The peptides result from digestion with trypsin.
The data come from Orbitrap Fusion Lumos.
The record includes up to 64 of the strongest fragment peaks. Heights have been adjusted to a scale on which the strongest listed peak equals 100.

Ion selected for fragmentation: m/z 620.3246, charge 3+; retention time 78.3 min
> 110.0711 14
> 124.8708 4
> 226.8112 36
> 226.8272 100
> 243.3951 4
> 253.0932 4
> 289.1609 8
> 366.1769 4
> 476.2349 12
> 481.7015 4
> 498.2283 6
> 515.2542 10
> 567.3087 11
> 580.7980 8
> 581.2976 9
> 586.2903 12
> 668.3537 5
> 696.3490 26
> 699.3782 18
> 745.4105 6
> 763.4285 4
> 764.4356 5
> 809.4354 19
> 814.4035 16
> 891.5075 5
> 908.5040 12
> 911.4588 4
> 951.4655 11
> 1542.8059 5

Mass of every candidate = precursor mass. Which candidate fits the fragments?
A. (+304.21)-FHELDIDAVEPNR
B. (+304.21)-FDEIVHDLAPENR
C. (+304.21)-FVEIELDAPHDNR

Option B, (+304.21)-FDEIVHDLAPENR. The number of matched b and y ions is 2 for A, 12 for B and 1 for C.

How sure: 99%
Annotation:
110.0711 immonium H
253.0932 int(HD)
289.1609 y2
366.1769 int(HDL)
476.2349 y8 2+
498.2283 y4-NH3
515.2542 y4
567.3087 b2
580.7980 b7 2+
581.2976 b7 2+ isotope
586.2903 y5
668.3537 a3
696.3490 b3
699.3782 y6
809.4354 b4
814.4035 y7
908.5040 b5
951.4655 y8